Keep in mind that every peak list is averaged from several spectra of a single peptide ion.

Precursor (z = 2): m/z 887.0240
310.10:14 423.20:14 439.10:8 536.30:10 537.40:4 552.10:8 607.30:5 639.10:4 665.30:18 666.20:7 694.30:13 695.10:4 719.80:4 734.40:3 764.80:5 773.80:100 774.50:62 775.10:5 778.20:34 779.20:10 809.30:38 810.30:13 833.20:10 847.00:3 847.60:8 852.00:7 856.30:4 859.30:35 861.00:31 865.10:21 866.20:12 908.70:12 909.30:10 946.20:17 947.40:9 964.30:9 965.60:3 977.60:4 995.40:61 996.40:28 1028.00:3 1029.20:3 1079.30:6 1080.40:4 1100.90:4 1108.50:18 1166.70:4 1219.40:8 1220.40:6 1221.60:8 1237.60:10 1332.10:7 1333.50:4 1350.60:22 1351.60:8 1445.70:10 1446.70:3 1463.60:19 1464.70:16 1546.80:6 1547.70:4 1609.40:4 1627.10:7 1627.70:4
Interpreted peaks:
310.10,y_2
536.30,y_4
607.30,y_5
694.30,y_6
809.30,y_7
995.40,y_9
1108.50,y_10
1221.60,y_11
1350.60,y_12
1546.80,y_14
773.80,y_14^2
552.10,b_5
665.30,b_6
778.20,b_7
1166.70,b_11
1237.60,b_12
764.80,y_14-H2O^2
1445.70,b_14-H2O
423.20,b_4 or y_3
537.40,y_4 13C
666.20,b_6 13C
779.20,b_7 13C
810.30,y_7 13C
996.40,y_9 13C
1351.60,y_12 13C
1446.70,b_14-H2O 13C
1547.70,y_14 13C
What it could be: {"ILPVELISVDSALIYK": "firm"}
Modified residues: none | Intensity explained: 56% | Bond coverage: 10 of 15

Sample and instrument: The sample was prepared from Escherichia coli. Fragmentation: CID. Fragments were measured at unit resolution, so match them within 0.5 m/z.